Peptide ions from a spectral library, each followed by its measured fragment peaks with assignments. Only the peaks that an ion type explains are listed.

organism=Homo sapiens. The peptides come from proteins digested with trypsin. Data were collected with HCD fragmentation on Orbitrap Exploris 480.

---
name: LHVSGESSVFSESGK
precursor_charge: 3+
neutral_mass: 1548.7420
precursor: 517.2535
masses: [120.081,129.102,130.086,147.113,251.150,291.167,350.220,507.239,623.314,654.308,779.372]
heights: [1.000,0.744,0.178,0.265,0.218,0.191,0.161,0.361,0.176,0.503,0.127]
label: ["immonium F","y_1-H2O+","y_1-NH3+","y_1+","b_2+","y_3+","b_3+","y_5+","b_6+","y_6+","b_8-H2O+"]
Certainty: firm

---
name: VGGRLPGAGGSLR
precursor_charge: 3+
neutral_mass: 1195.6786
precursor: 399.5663
masses: [129.102,175.119,357.695,384.236,489.277,520.805,549.311,617.346,637.382,714.393,827.479]
heights: [0.356,0.261,0.054,0.040,0.100,0.139,1.000,0.077,0.047,0.176,0.046]
label: ["a_2+","y_1+","y_8++","int. GGRL","y_5+","y_11++","y_12++","y_7+","b_7+","y_8+","y_9+"]
Certainty: firm

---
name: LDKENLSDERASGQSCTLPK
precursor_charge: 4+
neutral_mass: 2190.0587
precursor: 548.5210
masses: [129.102,147.113,201.124,226.155,244.165,486.256,583.273,600.301,638.818,648.339,693.335,696.339,708.346,731.339,739.849,853.399]
heights: [1.000,0.289,0.087,0.187,0.954,0.101,0.092,0.200,0.170,0.213,0.116,0.133,0.146,0.096,0.219,0.081]
label: ["y_1-H2O+","y_1+","a_2+","y_2-H2O+","y_2+","b_4+","b_5-NH3+","b_5+","y_12++","y_6+","y_19+++","y_13++","b_13++","y_14-NH3++","y_14++","y_16++"]
Certainty: firm

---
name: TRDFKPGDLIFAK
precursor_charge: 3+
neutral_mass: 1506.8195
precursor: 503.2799
masses: [120.081,129.102,130.086,147.113,155.082,218.150,241.130,258.157,270.109,276.170,356.154,365.219,373.182,383.192,430.748,459.229,478.306,492.256,496.278,515.769,520.251,572.310,591.385,648.345,706.412,763.435,860.489,917.451]
heights: [0.403,1.000,0.318,0.405,0.049,0.161,0.076,0.053,0.190,0.052,0.056,0.162,0.330,0.190,0.228,0.143,0.054,0.138,0.082,0.167,0.201,0.100,0.055,0.427,0.058,0.213,0.189,0.060]
label: ["immonium F","y_1-H2O+","y_1-NH3+","y_1+","int. PG","y_2+","b_2-NH3+","b_2+","int. PGD","int. FK","b_3-NH3+","y_3+","b_3+","int. PGDL","y_8++","b_8++","y_4+","a_4+","int. PGDLI","b_9++","b_4+","b_10++","y_5+","b_5+","y_6+","y_7+","y_8+","b_8+"]
Certainty: firm

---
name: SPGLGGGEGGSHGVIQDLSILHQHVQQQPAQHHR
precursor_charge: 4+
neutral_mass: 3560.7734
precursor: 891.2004
masses: [157.097,175.119,185.092,224.103,242.114,327.203,355.197,525.731,575.266,683.347,745.383,747.379,815.907,869.444,869.697,869.944,872.443,873.443,972.505,1029.041,1050.868,1069.873,1086.568,1126.569,1129.556,1142.081,1150.593,1207.136,1285.171,1285.678]
heights: [0.561,0.308,0.418,0.159,1.000,0.682,0.389,0.338,0.344,0.156,0.605,0.190,0.237,0.155,0.516,0.506,0.185,0.295,0.231,0.223,0.193,0.909,0.272,0.313,0.322,0.180,0.276,0.331,0.205,0.419]
label: ["a_2+","y_1+","b_2+","b_3-H2O+","b_3+","a_4+","b_4+","b_13++","b_14++","y_11++","y_6+","y_12++","y_13++","y_33++++","y_33++++ isotope","y_33++++ 2nd isotope","y_14++","y_7+","y_16++","y_17++","y_29+++","y_30+++","y_18++","y_32+++","y_9+","y_19-NH3++","y_19++","y_20++","y_22++","y_22++ isotope"]
Certainty: firm